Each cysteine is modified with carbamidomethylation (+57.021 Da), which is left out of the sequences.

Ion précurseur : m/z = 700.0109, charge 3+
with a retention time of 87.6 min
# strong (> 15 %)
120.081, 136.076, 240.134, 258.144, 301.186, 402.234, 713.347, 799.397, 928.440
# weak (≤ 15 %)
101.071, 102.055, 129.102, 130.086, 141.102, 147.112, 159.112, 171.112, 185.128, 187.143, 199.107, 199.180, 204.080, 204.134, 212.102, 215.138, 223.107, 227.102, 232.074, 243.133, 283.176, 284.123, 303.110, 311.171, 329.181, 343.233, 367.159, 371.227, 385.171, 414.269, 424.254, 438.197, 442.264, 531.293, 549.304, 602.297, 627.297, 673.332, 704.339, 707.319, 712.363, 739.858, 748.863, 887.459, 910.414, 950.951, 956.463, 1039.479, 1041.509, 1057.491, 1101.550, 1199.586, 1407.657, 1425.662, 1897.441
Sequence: GSLIACAPEGTIESYFTPGK
How sure: 0.99
Elemental formula: C93H144N22O31S
Calculated monoisotopic mass: 2097.0089 Da
Precursor error: +1.0 ppm
Intensity explained: 83%
Bond coverage: 15 of 19
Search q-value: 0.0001
Organism: Marchantia polymorpha
Measured neutral mass: 2097.011 Da
Annotated peaks: 147.112 -> y1 | 204.134 -> y2 | 301.186 -> y3 | 402.234 -> y4 | 549.304 -> y5 | 712.363 -> y6 | 799.397 -> y7 | 928.440 -> y8 | 1199.586 -> y11 | 713.347 -> y13^2 | 748.863 -> y14^2 | 258.144 -> b3 | 371.227 -> b4 | 442.264 -> b5 | 602.297 -> b6 | 673.332 -> b7 | 1057.491 -> b11 | 129.102 -> y1-H2O | 130.086 -> y1-NH3 | 283.176 -> y3-H2O | 531.293 -> y5-H2O | 704.339 -> y13-H2O^2 | 739.858 -> y14-H2O^2 | 240.134 -> b3-H2O | 424.254 -> b5-H2O | 1039.479 -> b11-H2O | 343.233 -> a4 | 414.269 -> a5 | 171.112 -> int TP-CO | 185.128 -> int IA | 187.143 -> int TI-CO | 199.107 -> int TP | 204.080 -> int AC-CO | 215.138 -> int TI | 227.102 -> int PE | 232.074 -> int AC | 243.133 -> int IE | 284.123 -> int PEG | 303.110 -> int ACA | 385.171 -> int PEGT | 627.297 -> int PEGTIE | 102.055 -> immonium E | 120.081 -> immonium F | 136.076 -> immonium Y

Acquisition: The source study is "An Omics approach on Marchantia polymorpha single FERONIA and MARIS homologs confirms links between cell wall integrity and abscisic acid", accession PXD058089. Species sampled: Marchantia polymorpha. Experimental condition: run type: fraction series; material: thallus with rhizoids; pooled conditions: Tak-1, Tak-2, Mpfer-1, Mpmri-1; extract: strong cation exchange fractionation; fraction: SCX fraction 6. Enzyme: trypsin. Tandem mass spectra were obtained on Q Exactive Plus by means of HCD fragmentation.